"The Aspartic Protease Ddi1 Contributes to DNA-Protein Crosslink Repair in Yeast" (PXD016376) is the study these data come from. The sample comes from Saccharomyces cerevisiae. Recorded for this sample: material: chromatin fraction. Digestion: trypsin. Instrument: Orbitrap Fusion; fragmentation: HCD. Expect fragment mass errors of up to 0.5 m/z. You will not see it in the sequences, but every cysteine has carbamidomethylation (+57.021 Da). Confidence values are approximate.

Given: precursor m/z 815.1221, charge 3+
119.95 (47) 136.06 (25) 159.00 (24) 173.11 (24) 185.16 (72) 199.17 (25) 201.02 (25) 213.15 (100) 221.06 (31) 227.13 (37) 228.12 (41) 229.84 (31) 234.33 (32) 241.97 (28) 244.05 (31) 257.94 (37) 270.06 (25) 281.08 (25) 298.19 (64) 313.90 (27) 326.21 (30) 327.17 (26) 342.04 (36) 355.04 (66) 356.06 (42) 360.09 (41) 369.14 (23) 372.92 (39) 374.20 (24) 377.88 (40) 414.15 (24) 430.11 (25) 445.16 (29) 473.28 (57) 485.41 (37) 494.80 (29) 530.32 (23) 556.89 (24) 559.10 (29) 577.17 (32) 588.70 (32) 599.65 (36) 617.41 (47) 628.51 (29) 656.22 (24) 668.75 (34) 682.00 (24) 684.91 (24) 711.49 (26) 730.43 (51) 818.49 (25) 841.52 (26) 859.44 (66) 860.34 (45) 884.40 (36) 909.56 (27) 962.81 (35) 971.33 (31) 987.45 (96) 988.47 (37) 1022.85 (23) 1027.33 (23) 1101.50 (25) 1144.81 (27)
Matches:
1) VILFIGDGSLQLTVQEISTMIR[Label:13C(6)15N(4)] (90%)
PTMs: a heavy SILAC label on R22; Molecular formula: C103[13C]6H185N23[15N]4O33S; Calculated mass: 2442.3432 Da; Mass error: +0.5 ppm; Share of listed intensity explained: 35%; Backbone bonds with an ion: 10 of 21; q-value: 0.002
Peak identities:
119.95 (47)[F immonium] 136.06 (25)[none] 159.00 (24)[none] 173.11 (24)[none] 185.16 (72)[y1] 199.17 (25)[none] 201.02 (25)[none] 213.15 (100)[b2] 221.06 (31)[none] 227.13 (37)[none] 228.12 (41)[none] 229.84 (31)[none] 234.33 (32)[none] 241.97 (28)[none] 244.05 (31)[none] 257.94 (37)[none] 270.06 (25)[none] 281.08 (25)[y2-NH3] 298.19 (64)[y2] 313.90 (27)[none] 326.21 (30)[b3] 327.17 (26)[none] 342.04 (36)[none] 355.04 (66)[none] 356.06 (42)[none] 360.09 (41)[none] 369.14 (23)[none] 372.92 (39)[none] 374.20 (24)[none] 377.88 (40)[none] 414.15 (24)[none] 430.11 (25)[none] 445.16 (29)[none] 473.28 (57)[b4] 485.41 (37)[none] 494.80 (29)[none] 530.32 (23)[y4] 556.89 (24)[none] 559.10 (29)[none] 577.17 (32)[none] 588.70 (32)[none] 599.65 (36)[none] 617.41 (47)[y5] 628.51 (29)[none] 656.22 (24)[none] 668.75 (34)[none] 682.00 (24)[none] 684.91 (24)[none] 711.49 (26)[none] 730.43 (51)[y6] 818.49 (25)[none] 841.52 (26)[y7-H2O] 859.44 (66)[y7] 860.34 (45)[y7 iso1] 884.40 (36)[none] 909.56 (27)[none] 962.81 (35)[none] 971.33 (31)[none] 987.45 (96)[y8] 988.47 (37)[y8 iso1] 1022.85 (23)[none] 1027.33 (23)[none] 1101.50 (25)[none] 1144.81 (27)[none]